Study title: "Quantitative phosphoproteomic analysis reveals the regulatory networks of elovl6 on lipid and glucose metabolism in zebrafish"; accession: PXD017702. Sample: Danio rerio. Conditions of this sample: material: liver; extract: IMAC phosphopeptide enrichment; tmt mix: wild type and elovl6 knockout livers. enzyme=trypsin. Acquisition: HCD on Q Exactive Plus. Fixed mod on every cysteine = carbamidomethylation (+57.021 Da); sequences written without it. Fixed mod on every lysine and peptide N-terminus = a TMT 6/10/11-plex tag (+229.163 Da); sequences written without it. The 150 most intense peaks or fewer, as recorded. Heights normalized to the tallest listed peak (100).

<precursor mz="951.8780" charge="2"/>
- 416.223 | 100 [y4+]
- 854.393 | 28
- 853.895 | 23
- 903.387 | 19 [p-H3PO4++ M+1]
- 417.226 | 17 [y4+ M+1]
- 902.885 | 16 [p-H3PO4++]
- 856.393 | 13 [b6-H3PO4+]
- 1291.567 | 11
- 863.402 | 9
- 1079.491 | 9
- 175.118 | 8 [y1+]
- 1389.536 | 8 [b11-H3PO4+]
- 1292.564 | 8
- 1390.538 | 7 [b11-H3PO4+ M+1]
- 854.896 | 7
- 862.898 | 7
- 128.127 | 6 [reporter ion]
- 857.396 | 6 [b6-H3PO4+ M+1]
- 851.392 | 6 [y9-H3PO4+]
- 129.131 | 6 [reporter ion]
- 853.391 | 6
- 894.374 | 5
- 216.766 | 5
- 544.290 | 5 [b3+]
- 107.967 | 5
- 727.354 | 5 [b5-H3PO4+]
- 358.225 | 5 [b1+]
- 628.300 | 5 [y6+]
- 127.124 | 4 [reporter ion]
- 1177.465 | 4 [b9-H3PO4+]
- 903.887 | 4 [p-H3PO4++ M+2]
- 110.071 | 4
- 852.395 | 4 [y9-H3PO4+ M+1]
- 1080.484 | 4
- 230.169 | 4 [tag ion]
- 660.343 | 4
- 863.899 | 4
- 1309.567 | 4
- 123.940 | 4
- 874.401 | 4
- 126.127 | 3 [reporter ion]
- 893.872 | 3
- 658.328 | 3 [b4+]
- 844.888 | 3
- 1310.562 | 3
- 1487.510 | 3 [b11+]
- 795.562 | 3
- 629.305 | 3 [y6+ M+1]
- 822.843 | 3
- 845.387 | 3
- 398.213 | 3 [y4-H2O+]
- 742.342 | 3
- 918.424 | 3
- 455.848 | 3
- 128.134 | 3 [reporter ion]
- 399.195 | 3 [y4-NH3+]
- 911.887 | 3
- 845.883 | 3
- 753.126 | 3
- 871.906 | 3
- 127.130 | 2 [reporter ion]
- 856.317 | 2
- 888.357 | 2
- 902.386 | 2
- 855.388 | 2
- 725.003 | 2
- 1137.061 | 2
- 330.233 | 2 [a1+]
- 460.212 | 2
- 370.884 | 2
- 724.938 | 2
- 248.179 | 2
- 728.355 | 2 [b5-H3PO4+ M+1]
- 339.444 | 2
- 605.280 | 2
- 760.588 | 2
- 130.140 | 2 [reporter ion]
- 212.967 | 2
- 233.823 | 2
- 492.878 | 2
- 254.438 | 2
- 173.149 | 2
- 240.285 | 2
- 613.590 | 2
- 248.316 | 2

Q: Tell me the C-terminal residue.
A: Residue: arginine (R).

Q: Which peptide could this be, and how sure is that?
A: QGENS[+79.9663]EPGS[+79.9663]PDPGSR (secure, 99%)

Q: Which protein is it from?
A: Neurabin-2 (ppp1r9ba, A0AC58J1U2), residues 323 to 337.

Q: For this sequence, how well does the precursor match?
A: Since the calculated m/z is 951.8771, the error works out to +0.9 ppm.